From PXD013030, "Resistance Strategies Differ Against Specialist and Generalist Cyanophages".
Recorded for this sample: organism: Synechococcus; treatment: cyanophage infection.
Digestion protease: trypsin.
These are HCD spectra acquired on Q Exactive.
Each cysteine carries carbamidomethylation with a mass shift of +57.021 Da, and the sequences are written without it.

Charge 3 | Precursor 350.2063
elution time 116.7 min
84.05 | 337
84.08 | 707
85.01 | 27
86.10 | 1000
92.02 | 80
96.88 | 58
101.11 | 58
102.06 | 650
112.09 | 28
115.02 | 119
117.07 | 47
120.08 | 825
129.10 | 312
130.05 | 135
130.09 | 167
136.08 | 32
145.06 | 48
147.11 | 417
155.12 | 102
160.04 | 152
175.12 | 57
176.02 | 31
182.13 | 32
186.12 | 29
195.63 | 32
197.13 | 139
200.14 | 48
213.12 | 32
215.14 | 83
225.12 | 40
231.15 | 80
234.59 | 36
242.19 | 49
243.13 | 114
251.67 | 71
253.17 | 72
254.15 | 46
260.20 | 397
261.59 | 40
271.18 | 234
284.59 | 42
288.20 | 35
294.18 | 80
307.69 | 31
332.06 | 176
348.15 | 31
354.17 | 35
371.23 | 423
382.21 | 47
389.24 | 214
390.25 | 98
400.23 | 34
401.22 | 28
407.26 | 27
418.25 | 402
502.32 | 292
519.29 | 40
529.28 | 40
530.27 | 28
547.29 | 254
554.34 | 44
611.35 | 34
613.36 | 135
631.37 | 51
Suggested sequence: KAAFEIELK, 99%
Mods: none
Calculated mass: 1047.5964 Da
Precursor error: +0.6 ppm
Bond coverage: 7 of 8
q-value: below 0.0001
Neutral mass: 1047.597 Da
Identified fragments: 147.11 = y1 +K | 260.20 = y2 +L | 389.24 = y3 +E | 502.32 = y4 +I | 251.67 = y4(2+) | 631.37 = y5 +E | 200.14 = b2 +KA | 271.18 = b3 +A | 418.25 = b4 +F | 547.29 = b5 +E | 129.10 = y1-H2O | 130.09 = y1-NH3 | 242.19 = y2-H2O | 371.23 = y3-H2O | 186.12 = y3-H2O(2+) | 613.36 = y5-H2O | 182.13 = b2-H2O | 253.17 = b3-H2O | 254.15 = b3-NH3 | 400.23 = b4-H2O | 401.22 = b4-NH3 | 529.28 = b5-H2O | 101.11 = a1 | 390.25 = a4 | 519.29 = a5 | 215.14 = internal-EI-CO | 225.12 = internal-EI-H2O | 243.13 = internal-EI | 348.15 = internal-AFE | 84.05 = imm(E-H2O) | 84.08 = imm(K-NH3) | 86.10 = imm(L/I) | 102.06 = imm(E) | 120.08 = imm(F)